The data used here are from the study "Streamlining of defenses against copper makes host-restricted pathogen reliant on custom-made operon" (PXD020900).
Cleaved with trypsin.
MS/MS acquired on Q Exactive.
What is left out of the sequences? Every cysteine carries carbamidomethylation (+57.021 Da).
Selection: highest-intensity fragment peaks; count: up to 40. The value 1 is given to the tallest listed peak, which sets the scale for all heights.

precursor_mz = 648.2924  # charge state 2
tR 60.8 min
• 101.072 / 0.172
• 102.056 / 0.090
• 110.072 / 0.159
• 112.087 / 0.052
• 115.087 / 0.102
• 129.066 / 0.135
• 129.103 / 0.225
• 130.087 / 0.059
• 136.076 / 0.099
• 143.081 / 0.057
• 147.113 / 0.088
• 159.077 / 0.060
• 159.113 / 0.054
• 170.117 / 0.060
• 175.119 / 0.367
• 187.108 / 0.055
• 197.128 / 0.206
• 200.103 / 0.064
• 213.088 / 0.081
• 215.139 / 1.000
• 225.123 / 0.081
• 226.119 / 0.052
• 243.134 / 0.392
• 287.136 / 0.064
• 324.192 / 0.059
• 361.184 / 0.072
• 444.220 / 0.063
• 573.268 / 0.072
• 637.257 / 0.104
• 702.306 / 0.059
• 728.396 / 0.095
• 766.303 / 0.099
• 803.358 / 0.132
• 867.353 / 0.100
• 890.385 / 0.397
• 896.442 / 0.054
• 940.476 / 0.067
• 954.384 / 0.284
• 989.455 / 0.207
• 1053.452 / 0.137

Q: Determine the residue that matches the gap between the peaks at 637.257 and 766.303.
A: Gap: 129.046 | Match: glutamate (E) | Residue mass: 129.043

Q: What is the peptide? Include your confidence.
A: EIVSTEEM(+15.99)ADR
ID confidence: 99%

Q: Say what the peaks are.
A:
215.139	a2
890.385	y8-CH4SO
243.134	b2
175.119	y1
954.384	y8
989.455	y9-CH4SO
1053.452	y9
803.358	y7-CH4SO
637.257	y5
867.353	y7
766.303	y6
102.056	a1
225.123	b2-H2O
361.184	y3
444.220	y4-CH4SO
324.192	b3-H2O
702.306	y6-CH4SO
187.108	int. VS
159.113	int. VS-CO
112.087	imm. R-NH3

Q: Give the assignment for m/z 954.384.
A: The ion y8 accounts for m/z 954.384: the last 8 residues (STEEMADR), charge 1+.

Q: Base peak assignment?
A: The signal at m/z 215.139 corresponds to a2, namely the first 2 residues (EI), charge 1+, minus CO.

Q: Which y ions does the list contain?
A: y1, y3, y5, y6, y7, y8 and y9.